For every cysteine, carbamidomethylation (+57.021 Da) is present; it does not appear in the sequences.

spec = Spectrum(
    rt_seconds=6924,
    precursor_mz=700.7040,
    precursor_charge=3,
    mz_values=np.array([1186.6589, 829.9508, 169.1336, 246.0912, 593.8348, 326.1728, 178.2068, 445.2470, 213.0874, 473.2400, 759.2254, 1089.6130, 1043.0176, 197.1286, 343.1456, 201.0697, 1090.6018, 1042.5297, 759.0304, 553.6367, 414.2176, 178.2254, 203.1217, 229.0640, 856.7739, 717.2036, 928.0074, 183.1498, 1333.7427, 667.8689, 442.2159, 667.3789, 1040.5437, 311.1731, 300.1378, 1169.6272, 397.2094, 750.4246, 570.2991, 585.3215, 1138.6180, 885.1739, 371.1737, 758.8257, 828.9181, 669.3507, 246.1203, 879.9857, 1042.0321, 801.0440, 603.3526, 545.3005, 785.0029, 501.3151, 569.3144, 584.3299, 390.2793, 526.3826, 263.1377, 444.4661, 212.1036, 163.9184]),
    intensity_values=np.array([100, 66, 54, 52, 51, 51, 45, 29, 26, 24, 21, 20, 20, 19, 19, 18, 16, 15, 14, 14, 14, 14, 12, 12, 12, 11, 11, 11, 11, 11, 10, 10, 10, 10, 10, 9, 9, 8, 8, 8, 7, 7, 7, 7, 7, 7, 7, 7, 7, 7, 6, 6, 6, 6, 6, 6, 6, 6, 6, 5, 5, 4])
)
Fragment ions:
- b2-NH3, 229.0640
- b2, 246.0912
- internal NPV, 311.1731
- internal PDL, 326.1728
- b3, 343.1456
- a4, 414.2176
- b4, 442.2159
- internal PDLF, 473.2400
- y9++, 545.3005
- internal PDLFP, 570.2991
- y10-NH3++, 585.3215
- y10++, 593.8348
- y5, 603.3526
- y11++, 667.3789
- y14++, 829.9508
- y16++, 928.0074
- y9, 1089.6130
- y10-NH3, 1169.6272
- y10, 1186.6589
- y11, 1333.7427
What it could be:
* MNPVPDLFPPNFKSQLQK (90%)
Formula: C97H150N24O26S
Error: +1.3 ppm
Explained intensity: 49%
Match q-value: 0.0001
Order not shown by the fragments: M1-N2, P5-L7, P10-K13, S14-K18

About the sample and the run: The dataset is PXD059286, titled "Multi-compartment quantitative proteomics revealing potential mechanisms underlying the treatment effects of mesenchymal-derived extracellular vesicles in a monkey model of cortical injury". The sample was obtained from Macaca mulatta. The sample: material: depleted plasma; health: cortical injury of primary motor cortex; time: 14 days after injury (before second infusion). The proteins underwent trypsin digestion. Acquired on Orbitrap Fusion Lumos with HCD.